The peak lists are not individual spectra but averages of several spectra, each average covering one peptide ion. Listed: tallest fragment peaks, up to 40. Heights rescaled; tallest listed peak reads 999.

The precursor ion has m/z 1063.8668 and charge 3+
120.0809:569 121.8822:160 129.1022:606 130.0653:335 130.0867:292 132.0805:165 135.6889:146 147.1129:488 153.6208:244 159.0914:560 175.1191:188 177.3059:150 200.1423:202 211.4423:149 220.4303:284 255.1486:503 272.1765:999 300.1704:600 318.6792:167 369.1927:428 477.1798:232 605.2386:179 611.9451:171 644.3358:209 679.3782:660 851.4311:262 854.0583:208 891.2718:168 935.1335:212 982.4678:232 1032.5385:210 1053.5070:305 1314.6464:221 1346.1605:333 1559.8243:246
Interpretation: WLSLPGETRPLILC(cam)EYAHAMGN(deam)SLGGFAK
Probability correct: 0.60
Fragment annotation: 120.0809: imm F, 129.1022: y1-H2O, 130.0867: y1-NH3, 147.1129: y1, 159.0914: imm W, 200.1423: y2-H2O, 272.1765: a2, 300.1704: b2, 369.1927: b3-H2O, 679.3782: y7, 851.4311: y9, 935.1335: y26+++, 982.4678: y10, 1053.5070: y11

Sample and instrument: The sample is from Escherichia coli. Fragmentation was done with HCD.